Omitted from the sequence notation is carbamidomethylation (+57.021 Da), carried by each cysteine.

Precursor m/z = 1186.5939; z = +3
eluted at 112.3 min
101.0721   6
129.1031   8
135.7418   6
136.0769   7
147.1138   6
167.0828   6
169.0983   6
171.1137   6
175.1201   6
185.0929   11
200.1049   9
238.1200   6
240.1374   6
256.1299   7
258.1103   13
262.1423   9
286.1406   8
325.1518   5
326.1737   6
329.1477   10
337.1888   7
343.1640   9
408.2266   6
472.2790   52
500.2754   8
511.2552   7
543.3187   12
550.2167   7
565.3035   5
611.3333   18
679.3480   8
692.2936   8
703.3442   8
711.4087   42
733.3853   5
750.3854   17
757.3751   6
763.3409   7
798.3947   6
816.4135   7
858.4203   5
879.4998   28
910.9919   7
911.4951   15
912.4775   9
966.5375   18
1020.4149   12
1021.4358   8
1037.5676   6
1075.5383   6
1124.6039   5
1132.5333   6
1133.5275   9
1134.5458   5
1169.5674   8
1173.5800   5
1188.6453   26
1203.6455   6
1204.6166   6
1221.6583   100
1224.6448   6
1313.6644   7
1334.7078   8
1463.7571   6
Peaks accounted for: y13 (1221.6583), y4 (472.2790), y7 (711.4087), y9 (879.4998), y13++ (611.3333), y10 (966.5375), b9-H2O (911.4951), int. QE (258.1103), y5 (543.3187), int. PS (185.0929), int. AQE (329.1477), int. AQ (200.1049), y2 (262.1423), b9-NH3 (912.4775), int. PSAS (343.1640), b5 (500.2754), y1-H2O (129.1031), b3 (286.1406), int. PSA (256.1299), int. PSYSD (550.2167), immonium Y (136.0769), b8 (816.4135), int. PSASPA (511.2552), int. PAPA (337.1888), int. PS-H2O (167.0828), y1 (147.1138), b12 (1204.6166), y11 (1037.5676), int. PSA-H2O (238.1200), y13-H2O (1203.6455), int. APA (240.1374), b8-H2O (798.3947), immonium Q (101.0721), int. PID (326.1737), int. PA (169.0983), b2 (171.1137), int. PAPAA (408.2266), int. PAAPID (565.3035), y12 (1124.6039)
ID: GIDLTNTTLSSTPSYSDAAAQEIPSASPAPAAPIDK (good)
Modifications: none
Chemical formula: C153H245N39O58
Mass error: +5.0 ppm
Share of listed intensity explained: 72%
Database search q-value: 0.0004
Protein: Inorganic pyrophosphatase (IPP1, P83777)
Protein positions: 241-276
Observed mass: 3556.760 Da

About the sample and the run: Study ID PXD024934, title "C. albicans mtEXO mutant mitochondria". The sample originates from Candida albicans. Recorded for this sample: material: isolated mitochondria; extract: FASP trypsin digest. Digestion: trypsin. The mass spectrometer used was LTQ Orbitrap Elite, with HCD as the fragmentation method.